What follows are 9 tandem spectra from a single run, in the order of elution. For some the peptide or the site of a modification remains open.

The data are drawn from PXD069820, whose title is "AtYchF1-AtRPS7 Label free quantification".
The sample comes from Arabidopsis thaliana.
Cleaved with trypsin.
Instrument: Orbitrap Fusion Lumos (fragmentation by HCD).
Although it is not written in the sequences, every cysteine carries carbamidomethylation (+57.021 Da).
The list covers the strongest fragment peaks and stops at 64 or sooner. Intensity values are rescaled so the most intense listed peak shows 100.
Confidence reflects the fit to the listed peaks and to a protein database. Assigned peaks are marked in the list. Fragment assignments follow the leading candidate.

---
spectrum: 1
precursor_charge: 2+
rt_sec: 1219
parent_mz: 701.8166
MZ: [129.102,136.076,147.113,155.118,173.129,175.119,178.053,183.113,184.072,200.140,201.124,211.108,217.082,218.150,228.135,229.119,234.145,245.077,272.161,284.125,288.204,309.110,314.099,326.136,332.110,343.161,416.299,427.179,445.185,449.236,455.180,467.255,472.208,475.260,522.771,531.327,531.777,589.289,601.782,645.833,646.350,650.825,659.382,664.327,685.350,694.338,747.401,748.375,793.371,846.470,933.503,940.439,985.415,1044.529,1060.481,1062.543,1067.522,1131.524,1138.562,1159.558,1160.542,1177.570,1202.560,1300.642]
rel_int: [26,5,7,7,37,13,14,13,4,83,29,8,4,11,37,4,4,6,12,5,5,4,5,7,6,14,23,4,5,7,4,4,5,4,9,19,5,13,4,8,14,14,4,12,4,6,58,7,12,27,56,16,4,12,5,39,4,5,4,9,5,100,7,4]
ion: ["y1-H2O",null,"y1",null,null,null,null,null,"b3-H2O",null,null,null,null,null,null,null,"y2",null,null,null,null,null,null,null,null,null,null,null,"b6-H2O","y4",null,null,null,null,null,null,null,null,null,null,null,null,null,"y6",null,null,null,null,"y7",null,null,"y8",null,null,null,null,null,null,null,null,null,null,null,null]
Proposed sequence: GSGGGFFESQSQSK
Chance of being right: 0.90
Calculated monoisotopic mass: 1401.6161 Da; Bond coverage: 6 of 13; Neutral mass: 1401.619 Da

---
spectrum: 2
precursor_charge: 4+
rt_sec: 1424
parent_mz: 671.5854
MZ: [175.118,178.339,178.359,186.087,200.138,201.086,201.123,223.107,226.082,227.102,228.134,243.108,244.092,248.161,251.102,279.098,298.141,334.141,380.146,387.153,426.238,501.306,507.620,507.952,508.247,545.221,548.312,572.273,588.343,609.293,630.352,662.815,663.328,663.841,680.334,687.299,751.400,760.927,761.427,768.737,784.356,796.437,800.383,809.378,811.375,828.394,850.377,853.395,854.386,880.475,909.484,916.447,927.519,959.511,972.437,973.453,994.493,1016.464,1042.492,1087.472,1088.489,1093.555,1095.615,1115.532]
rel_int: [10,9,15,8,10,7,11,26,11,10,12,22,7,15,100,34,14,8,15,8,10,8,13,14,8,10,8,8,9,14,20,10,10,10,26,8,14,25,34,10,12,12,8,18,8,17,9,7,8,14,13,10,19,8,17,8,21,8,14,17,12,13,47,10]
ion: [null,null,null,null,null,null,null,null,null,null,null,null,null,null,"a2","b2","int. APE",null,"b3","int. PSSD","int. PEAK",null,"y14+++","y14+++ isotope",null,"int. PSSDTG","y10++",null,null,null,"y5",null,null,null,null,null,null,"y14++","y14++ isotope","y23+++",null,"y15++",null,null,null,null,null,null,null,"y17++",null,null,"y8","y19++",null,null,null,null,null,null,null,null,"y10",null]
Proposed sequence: DYTPSSDTGPAAPEAKPAPSLPKEEK
Chance of being right: 0.90
Calculated monoisotopic mass: 2682.3025 Da; Bond coverage: 9 of 25; Neutral mass: 2682.312 Da

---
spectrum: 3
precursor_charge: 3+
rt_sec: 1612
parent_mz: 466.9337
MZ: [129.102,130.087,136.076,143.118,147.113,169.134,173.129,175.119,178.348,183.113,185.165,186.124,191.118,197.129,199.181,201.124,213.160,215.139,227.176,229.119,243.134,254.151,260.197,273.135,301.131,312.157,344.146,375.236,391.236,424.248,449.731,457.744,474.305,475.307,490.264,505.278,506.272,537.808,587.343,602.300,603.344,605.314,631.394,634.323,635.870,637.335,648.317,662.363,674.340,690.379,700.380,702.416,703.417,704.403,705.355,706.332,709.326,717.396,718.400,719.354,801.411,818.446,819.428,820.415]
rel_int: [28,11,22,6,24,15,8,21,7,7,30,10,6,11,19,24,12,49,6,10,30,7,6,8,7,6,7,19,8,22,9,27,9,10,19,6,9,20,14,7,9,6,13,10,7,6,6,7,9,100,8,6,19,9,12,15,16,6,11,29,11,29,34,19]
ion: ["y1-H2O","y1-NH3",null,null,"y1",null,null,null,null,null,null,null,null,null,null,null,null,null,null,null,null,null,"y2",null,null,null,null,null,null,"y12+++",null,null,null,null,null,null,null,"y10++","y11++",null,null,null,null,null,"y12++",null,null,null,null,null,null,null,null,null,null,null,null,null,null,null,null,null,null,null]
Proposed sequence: GAPVDAGHLHALLK
Chance of being right: 0.90
Calculated monoisotopic mass: 1397.7779 Da; Bond coverage: 5 of 13; Neutral mass: 1397.779 Da

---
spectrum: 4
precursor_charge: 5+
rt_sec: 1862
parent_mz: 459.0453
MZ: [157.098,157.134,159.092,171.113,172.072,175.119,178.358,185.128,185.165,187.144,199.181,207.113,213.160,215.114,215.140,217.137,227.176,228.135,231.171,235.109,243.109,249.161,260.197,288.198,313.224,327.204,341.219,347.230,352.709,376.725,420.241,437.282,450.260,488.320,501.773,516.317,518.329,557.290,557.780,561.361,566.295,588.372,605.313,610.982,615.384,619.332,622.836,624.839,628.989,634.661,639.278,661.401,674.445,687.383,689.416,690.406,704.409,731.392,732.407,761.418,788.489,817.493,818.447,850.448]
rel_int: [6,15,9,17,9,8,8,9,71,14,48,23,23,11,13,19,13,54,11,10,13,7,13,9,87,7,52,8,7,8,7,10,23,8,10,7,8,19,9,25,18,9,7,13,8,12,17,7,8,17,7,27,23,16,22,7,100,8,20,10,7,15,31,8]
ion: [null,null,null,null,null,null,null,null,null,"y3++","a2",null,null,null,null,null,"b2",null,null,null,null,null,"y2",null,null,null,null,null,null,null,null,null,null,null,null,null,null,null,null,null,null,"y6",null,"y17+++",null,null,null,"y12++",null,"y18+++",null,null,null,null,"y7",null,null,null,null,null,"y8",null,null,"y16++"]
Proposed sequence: LIYAMNTHVHADHVTGTGLLK
Chance of being right: 0.90
Calculated monoisotopic mass: 2290.1892 Da; Bond coverage: 10 of 20; Neutral mass: 2290.190 Da

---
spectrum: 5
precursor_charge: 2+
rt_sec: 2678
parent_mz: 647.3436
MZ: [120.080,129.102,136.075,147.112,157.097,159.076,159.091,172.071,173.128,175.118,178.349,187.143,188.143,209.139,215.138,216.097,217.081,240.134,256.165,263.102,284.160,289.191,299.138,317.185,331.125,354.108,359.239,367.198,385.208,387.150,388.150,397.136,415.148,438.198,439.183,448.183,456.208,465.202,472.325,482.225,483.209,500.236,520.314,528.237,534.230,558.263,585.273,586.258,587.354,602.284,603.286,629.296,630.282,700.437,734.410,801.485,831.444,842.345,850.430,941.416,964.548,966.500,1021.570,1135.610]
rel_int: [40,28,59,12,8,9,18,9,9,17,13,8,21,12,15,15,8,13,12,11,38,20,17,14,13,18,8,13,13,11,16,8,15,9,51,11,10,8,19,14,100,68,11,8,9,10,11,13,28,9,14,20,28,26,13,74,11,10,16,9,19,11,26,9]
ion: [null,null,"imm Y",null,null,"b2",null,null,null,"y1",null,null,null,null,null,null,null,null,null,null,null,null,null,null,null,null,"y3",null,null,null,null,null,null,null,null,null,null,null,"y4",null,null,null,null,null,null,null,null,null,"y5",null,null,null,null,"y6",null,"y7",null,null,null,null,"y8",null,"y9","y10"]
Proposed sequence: GTNGYTLDILAR
Chance of being right: 0.99
Calculated monoisotopic mass: 1292.6725 Da; Bond coverage: 9 of 11; Neutral mass: 1292.673 Da

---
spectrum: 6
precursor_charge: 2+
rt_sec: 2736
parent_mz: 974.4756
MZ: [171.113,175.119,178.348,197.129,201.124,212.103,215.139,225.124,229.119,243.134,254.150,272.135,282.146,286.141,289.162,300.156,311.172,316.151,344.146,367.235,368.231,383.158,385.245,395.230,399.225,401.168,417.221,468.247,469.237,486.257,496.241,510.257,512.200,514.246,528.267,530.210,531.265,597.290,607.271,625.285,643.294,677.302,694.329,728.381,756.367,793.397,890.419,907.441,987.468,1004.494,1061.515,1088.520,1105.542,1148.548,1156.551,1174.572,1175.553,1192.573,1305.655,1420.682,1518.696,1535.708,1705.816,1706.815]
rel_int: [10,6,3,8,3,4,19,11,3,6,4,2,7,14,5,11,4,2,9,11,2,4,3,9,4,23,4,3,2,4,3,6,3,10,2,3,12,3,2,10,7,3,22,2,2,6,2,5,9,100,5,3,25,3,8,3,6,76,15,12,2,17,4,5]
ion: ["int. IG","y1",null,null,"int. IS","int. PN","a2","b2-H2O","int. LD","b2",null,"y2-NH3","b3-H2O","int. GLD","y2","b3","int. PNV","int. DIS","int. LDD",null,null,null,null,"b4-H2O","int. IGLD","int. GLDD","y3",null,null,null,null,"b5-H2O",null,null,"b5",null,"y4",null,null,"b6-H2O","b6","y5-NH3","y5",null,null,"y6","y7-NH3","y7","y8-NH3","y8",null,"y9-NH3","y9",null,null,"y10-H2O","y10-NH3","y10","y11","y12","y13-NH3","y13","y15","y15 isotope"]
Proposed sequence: EIGLDDISTPNVYNQNR
Chance of being right: 0.99
Calculated monoisotopic mass: 1946.9334 Da; Bond coverage: 15 of 16; Neutral mass: 1946.937 Da

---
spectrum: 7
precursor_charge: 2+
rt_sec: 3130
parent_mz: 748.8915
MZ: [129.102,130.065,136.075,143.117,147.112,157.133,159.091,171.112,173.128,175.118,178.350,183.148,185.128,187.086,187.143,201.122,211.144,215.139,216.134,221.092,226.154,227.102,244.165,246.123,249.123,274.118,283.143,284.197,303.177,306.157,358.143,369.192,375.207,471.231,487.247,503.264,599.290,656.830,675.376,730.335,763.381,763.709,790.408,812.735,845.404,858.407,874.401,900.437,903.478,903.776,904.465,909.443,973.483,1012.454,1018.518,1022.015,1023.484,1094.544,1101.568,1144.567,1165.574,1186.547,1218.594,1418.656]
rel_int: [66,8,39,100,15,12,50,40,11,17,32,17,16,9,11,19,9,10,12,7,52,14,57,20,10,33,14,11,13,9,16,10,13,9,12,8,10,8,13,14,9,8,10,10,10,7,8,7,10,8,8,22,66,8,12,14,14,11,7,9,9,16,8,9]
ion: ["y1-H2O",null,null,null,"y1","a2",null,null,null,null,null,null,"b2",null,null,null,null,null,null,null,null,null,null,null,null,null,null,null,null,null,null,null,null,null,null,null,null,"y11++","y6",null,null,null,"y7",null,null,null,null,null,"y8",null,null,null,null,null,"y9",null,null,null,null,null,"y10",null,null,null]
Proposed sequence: ALFFDLDGISDRK
Chance of being right: 0.90
Calculated monoisotopic mass: 1495.7671 Da; Bond coverage: 7 of 12; Neutral mass: 1495.768 Da

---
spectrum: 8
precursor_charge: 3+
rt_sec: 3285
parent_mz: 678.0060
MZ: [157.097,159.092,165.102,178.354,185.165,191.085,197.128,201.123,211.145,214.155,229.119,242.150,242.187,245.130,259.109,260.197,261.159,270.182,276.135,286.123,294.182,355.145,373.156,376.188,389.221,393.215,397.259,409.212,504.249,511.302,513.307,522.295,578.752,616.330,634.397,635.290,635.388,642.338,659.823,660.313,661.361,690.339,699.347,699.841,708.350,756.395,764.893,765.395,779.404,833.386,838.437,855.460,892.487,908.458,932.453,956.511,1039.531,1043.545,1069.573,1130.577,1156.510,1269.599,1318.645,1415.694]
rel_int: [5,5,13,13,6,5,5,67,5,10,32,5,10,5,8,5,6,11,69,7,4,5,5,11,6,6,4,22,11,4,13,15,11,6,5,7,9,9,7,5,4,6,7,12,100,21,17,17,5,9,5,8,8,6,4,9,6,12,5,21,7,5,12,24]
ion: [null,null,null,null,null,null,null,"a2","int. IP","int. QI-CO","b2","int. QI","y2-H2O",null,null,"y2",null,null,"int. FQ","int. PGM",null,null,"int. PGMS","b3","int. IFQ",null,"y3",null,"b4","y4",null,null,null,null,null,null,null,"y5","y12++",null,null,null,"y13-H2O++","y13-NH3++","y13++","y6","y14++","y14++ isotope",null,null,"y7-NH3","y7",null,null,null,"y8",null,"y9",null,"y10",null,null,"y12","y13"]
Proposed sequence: DIFQIPGMSSTVNMNHIK
Chance of being right: 0.99
Calculated monoisotopic mass: 2030.9918 Da; Bond coverage: 14 of 17; Neutral mass: 2030.996 Da

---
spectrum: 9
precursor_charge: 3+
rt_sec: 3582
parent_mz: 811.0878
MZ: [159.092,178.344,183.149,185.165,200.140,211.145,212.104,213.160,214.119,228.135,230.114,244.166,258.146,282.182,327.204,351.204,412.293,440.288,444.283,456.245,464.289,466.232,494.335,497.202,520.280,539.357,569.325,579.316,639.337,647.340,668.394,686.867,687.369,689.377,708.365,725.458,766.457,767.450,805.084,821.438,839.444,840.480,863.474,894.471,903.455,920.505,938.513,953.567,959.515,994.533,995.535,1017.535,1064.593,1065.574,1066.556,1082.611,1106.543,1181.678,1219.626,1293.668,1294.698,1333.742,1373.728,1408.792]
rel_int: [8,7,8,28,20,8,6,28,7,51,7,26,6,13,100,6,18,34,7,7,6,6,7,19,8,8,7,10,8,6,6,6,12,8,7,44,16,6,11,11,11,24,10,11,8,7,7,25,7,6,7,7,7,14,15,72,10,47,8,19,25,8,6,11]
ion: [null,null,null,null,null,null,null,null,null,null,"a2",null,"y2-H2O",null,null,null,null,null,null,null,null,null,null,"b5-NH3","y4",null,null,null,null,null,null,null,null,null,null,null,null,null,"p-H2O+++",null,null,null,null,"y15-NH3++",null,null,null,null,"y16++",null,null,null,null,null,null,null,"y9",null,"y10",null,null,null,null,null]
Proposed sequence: QEANALQTLDKLNETLEMLEK
Chance of being right: 0.60
Next best: none of these (0.40)
Neutral mass: 2430.242 Da
Probable second peptide in the scan: LVNLVEIDPLASIPK (2+, m/z 810.98): 213.16: b2 | 244.17: y2 | 327.20: b3 | 440.29: b4 | 444.28: y4 | 539.36: b5 | 668.39: b6 | 725.46: y7 | 840.48: y8 | 953.57: y9 | 1082.61: y10 | 1181.68: y11